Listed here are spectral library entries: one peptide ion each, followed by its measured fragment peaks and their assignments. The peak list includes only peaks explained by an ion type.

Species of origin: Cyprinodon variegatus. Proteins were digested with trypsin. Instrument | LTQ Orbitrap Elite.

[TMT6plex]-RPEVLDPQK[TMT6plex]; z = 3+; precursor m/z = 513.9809
- 226.119 <4.8> PQ internal
- 227.103 <3.8> PE internal
- 230.170 <38.9> cleaved tag
- 376.276 <27.7> y1+
- 386.272 <5.9> b1+
- 487.307 <10.4> y2-NH3+
- 504.334 <19.1> y2+
- 584.368 <23.8> a3+
- 595.340 <21.2> b3-NH3+
- 601.387 <56.7> y3+
- 612.367 <53.1> b3+
- 683.437 <32.0> a4+
- 694.408 <14.6> b4-NH3+
- 711.436 <16.0> b4+
- 716.413 <4.9> y4+
- 796.525 <25.1> a5+
- 824.518 <9.9> b5+
- 922.521 <6.7> b6-NH3+
- 939.546 <100.0> b6+
- 1036.603 <4.0> b7+
- 1539.917 <16.5> precursor+
Match probability: 0.99

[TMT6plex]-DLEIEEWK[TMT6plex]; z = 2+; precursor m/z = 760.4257
- 159.092 <14.3> immonium W
- 230.170 <97.8> cleaved tag
- 345.198 <55.2> b1+
- 376.276 <41.9> y1+
- 430.287 <17.1> a2+
- 458.282 <24.4> b2+
- 559.330 <23.4> a3+
- 562.356 <37.8> y2+
- 587.323 <100.0> b3+
- 700.409 <24.1> b4+
- 801.453 <13.0> a5+
- 820.440 <24.9> y4+
- 829.449 <53.5> b5+
- 933.525 <21.8> y5+
- 958.500 <22.4> b6+
Match probability: 0.99

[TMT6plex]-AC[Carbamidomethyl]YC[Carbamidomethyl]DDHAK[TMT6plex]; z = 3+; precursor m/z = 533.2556
- 110.072 <100.0> immonium H
- 133.043 <26.0> immonium C(cam)
- 136.076 <39.4> immonium Y
- 230.170 <67.3> cleaved tag
- 273.213 <11.3> a1+
- 292.691 <11.8> y3++
- 301.208 <20.3> b1+
- 376.276 <69.3> y1+
- 433.245 <11.0> a2+
- 447.314 <83.0> y2+
- 461.238 <52.8> b2+
- 596.309 <18.4> a3+
- 624.303 <26.2> b3+
- 899.362 <18.4> b5+
- 1014.386 <40.9> b6+
Match probability: 0.99

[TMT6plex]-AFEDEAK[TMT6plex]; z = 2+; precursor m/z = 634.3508
- 102.055 <6.6> immonium E
- 120.081 <7.8> immonium F
- 230.171 <100.0> cleaved tag
- 273.213 <20.1> a1+
- 301.208 <29.5> b1+
- 376.276 <26.0> y1+
- 420.281 <6.8> a2+
- 447.312 <17.7> y2+
- 448.276 <7.7> b2+
- 576.355 <18.6> y3+
- 577.317 <12.0> b3+
- 691.384 <9.9> y4+
- 692.344 <35.8> b4+
- 793.392 <10.3> a5+
- 821.384 <19.2> b5+
- 967.495 <9.2> y6+
- 1267.694 <52.5> precursor+
Match probability: 0.99